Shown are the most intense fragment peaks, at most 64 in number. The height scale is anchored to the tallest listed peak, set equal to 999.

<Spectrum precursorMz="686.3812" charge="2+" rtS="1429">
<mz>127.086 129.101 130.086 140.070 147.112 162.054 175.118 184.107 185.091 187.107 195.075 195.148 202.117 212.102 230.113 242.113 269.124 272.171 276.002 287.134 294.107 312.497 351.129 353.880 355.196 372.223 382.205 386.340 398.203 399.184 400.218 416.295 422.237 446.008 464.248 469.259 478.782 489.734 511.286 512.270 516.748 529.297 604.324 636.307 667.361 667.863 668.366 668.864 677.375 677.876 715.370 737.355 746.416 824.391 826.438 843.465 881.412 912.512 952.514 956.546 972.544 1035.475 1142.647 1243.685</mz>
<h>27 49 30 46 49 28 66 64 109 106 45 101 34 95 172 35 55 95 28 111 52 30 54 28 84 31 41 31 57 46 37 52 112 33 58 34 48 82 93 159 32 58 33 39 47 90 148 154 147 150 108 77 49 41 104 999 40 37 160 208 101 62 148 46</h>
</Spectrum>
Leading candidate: none found

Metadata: Sample organism: Flavobacterium johnsoniae UW101. Recorded for this sample: strain: UW101; extract: SDS-PAGE gel bands, trypsin digest. The proteins had been digested by trypsin. Which instrument? Orbitrap Fusion Lumos.